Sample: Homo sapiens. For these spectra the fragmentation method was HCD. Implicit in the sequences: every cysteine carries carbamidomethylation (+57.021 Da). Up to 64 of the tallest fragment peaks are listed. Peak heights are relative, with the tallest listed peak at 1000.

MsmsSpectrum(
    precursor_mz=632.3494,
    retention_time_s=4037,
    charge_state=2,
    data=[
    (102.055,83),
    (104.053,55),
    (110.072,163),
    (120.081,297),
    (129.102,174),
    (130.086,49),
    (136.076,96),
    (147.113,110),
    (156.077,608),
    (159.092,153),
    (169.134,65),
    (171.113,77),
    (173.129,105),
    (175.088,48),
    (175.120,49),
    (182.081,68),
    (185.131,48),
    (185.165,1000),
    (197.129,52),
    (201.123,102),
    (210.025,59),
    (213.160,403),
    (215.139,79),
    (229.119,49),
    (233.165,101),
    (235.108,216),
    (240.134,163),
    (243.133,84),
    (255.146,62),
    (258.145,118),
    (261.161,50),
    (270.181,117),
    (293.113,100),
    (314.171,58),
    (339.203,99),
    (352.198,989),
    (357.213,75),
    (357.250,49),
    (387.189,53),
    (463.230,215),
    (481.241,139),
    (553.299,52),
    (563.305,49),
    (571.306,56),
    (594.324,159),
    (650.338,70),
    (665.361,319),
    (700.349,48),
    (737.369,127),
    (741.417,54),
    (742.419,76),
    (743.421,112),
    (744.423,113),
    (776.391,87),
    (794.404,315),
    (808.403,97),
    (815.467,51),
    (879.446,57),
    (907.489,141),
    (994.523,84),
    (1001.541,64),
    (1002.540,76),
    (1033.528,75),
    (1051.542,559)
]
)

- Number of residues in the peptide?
  The peptide is 12 residues long.

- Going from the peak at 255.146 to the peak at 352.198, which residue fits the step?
  A gap of 97.052 fits proline (P), residue mass 97.053.

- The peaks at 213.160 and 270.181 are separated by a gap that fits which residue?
  The gap equals 57.021 and corresponds to glycine (G), which has a residue mass of 57.021.

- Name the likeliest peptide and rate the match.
  VLGSLEALEPVH 99%

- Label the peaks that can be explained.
  immonium E 102.055, immonium H 110.072, y1 156.077, PV-CO internal 169.134, LG internal 171.113, SL-CO internal 173.129, a2 185.165, PV internal 197.129, SL internal 201.123, b2 213.160, LE-CO internal 215.139, LGS-H2O internal 240.134, LE internal 243.133, y2 255.146, LGS internal 258.145, b3 270.181, LEA internal 314.171, b4-H2O 339.203, y3 352.198, b4 357.213, GSLE internal 387.189, y4-H2O 463.230, y4 481.241, y5 594.324, y6 665.361, y7-H2O 776.391, y7 794.404, y8 907.489, y9 994.523, y10-H2O 1033.528, y10 1051.542

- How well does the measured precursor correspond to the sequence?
  Taking 632.3508 as the calculated m/z, the error equals -2.2 ppm.

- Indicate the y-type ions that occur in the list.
  y1, y2, y3, y4, y5, y6, y7, y8, y9 and y10.

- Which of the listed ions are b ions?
  b2, b3 and b4.